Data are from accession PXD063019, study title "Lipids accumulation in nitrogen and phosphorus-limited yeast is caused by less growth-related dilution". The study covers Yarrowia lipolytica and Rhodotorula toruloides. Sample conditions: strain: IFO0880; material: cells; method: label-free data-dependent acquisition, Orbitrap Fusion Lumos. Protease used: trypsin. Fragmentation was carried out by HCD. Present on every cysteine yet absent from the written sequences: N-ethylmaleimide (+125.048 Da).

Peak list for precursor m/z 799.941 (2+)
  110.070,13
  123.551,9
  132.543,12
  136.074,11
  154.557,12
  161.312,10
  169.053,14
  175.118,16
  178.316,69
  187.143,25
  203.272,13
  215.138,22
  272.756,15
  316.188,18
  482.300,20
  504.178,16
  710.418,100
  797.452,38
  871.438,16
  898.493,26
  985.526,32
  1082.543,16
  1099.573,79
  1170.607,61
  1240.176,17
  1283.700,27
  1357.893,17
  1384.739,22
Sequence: TLTLANSTSPPDLLR
Chance of being right: 0.99
Other contenders: none
Modifications: none
Chemical formula: C69H119N19O24
Calculated monoisotopic mass: 1597.8675 Da
Bond coverage: 9 of 14
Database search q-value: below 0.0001
Residues whose order the peaks leave open: T1-L2, P10-L14
Ion assignments:
710.418 y6
1099.573 y10
1170.607 y11
797.452 y7
985.526 y9
1283.700 y12
898.493 y8
187.143 a2
1384.739 y13
215.138 b2
482.300 b5-H2O
316.188 b3
1082.543 y10-NH3
871.438 b9-H2O
175.118 y1